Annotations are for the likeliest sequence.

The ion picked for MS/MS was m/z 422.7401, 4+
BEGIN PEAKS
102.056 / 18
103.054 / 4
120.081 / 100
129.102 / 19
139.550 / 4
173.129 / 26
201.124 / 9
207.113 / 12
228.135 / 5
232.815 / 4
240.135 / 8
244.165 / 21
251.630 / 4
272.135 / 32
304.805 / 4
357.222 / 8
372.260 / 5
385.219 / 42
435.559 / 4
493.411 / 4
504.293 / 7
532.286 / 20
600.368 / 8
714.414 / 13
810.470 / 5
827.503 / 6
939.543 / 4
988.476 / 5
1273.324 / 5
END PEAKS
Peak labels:
* 244.165 = y(2)
* 372.260 = y(3)
* 600.368 = y(5)
* 714.414 = y(6)
* 827.503 = y(7)
* 272.135 = b(2)
* 385.219 = b(3)
* 532.286 = b(4)
* 129.102 = y(1)-H2O
* 810.470 = y(7)-NH3
* 357.222 = a(3)
* 504.293 = a(4)
* 173.129 = internal-TV-CO
* 201.124 = internal-TV
* 228.135 = internal-LN
* 102.056 = immonium E
* 120.081 = immonium F
Peptide call: RDLFETVLNVEKPK
Posterior probability: 99%
Chemical formula: C76H126N20O23; Monoisotopic mass: 1686.9305 Da; Precursor error: +0.5 ppm; Matched intensity: 84%; Bonds covered: 8 of 13; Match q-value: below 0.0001; Source protein: Glucose-6-phosphate isomerase (pgi, P80860); Species: Bacillus subtilis; Order taken from the database: R1-D2, E5-V7, V10-E11, P13-K14

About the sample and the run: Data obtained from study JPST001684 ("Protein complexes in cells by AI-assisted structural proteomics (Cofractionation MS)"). The sample comes from Bacillus subtilis subsp. subtilis str. 168. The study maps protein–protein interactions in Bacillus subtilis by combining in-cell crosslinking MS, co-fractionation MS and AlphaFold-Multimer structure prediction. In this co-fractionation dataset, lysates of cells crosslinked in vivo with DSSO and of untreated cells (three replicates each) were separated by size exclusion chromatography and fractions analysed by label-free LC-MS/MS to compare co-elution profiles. The sample: strain: 168. Enzyme used for proteolysis: trypsin. Spectra from Q Exactive.